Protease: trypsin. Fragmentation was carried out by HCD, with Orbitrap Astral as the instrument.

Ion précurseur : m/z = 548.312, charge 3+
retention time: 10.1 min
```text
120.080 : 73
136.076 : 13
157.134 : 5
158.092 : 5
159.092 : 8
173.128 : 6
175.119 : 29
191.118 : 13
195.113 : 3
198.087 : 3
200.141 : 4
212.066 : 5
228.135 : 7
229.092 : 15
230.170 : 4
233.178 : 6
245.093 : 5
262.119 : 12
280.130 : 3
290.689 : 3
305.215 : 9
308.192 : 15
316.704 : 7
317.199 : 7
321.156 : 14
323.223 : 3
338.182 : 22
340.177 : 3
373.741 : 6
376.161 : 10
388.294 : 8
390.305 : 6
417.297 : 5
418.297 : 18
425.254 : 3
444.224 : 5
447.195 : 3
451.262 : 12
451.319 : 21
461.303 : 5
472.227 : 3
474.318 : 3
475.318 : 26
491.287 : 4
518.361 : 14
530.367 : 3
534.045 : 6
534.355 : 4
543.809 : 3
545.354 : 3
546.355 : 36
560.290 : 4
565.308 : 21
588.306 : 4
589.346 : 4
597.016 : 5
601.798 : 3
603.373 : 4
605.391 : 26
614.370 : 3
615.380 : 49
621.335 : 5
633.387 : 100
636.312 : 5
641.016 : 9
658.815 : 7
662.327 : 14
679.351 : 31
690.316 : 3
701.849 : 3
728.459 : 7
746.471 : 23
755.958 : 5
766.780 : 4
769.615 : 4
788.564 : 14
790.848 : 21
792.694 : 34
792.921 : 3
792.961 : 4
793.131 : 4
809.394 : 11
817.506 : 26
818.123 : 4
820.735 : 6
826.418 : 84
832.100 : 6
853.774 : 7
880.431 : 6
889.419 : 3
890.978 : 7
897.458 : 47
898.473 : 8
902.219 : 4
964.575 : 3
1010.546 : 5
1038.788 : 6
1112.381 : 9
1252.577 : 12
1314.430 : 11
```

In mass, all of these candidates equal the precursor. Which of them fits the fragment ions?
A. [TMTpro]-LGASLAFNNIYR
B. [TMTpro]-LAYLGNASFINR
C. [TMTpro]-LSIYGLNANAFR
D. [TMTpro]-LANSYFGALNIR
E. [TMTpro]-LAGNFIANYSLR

(A)
How many b and y ions does each candidate match? 16 for A, 2 for B, 2 for C, 3 for D and 3 for E.

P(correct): 99%
What each peak is:
  175.119 y1
  338.182 y2
  451.262 y3
  565.308 y4
  679.351 y5
  340.177 y5^2
  826.418 y6
  897.458 y7
  1010.546 y8
  418.297 b1
  475.318 b2
  546.355 b3
  633.387 b4
  746.471 b5
  817.506 b6
  964.575 b7
  158.092 y1-NH3
  321.156 y2-NH3
  662.327 y5-NH3
  809.394 y6-NH3
  880.431 y7-NH3
  615.380 b4-H2O
  728.459 b5-H2O
  390.305 a1
  518.361 a3
  605.391 a4
  200.141 internal NI-CO
  228.135 internal NI
  229.092 internal NN
  262.119 internal FN
  376.161 internal FNN
  447.195 internal AFNN
  120.080 immonium F
  136.076 immonium Y
  305.215 cleaved tag